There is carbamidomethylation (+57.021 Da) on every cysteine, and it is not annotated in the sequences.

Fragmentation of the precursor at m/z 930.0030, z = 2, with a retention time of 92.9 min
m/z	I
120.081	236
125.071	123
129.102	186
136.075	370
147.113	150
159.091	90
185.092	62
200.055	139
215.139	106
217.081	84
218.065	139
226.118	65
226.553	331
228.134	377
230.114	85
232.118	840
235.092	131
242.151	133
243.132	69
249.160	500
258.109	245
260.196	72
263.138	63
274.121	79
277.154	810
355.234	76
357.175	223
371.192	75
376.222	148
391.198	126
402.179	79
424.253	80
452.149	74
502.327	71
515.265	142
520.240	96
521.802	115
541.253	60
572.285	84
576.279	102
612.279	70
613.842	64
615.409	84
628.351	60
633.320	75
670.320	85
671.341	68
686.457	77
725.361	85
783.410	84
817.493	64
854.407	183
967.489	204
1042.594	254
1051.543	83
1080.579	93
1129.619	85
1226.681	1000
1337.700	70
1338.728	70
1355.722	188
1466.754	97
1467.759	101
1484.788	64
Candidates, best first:
1) IYVQEPSPQMALEILK | 0.99
Mods: none
Calculated monoisotopic mass: 1857.9910 Da
Error: +0.2 ppm
Cleavages seen: 12 of 15
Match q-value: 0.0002
Source protein: ATPase with chaperone activity, ATP-binding subunit (Ferpe_0424, H9UAM1)
Residues: 344-359
Residues the ladder does not order: I1-Y2, P8-Q9, E13-I14
Peak assignments:
* 147.11 = y1+
* 260.20 = y2+
* 502.33 = y4+
* 615.41 = y5+
* 686.46 = y6+
* 817.49 = y7+
* 1042.59 = y9+
* 521.80 = y9++
* 1129.62 = y10+
* 1226.68 = y11+
* 613.84 = y11++
* 1355.72 = y12+
* 277.15 = b2+
* 376.22 = b3+
* 633.32 = b5+
* 129.10 = y1-H2O+
* 1337.70 = y12-H2O+
* 1466.75 = y13-NH3+
* 783.41 = y14-NH3++
* 249.16 = a2+
* 185.09 = int(PS)
* 215.14 = int(LE-CO)
* 226.12 = int(PQ)
* 228.13 = int(VQ)
* 230.11 = int(QE-CO)
* 243.13 = int(LE)
* 258.11 = int(QE)
* 263.14 = int(YV)
* 357.18 = int(VQE)
* 391.20 = int(YVQ)
* 520.24 = int(YVQE)
* 612.28 = int(PSPQMA)
* 670.32 = int(PQMALE)
* 136.08 = imm(Y)
* 1467.76 = y13-NH3+ isotope

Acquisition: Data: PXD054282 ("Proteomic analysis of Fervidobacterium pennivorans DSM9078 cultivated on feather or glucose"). The sample analysed here came from Fervidobacterium pennivorans DSM 9078. Experimental condition: strain: DSM 9078; genome: CP003260. Peptides were generated by digestion with trypsin. Instrument used: Orbitrap Exploris 480.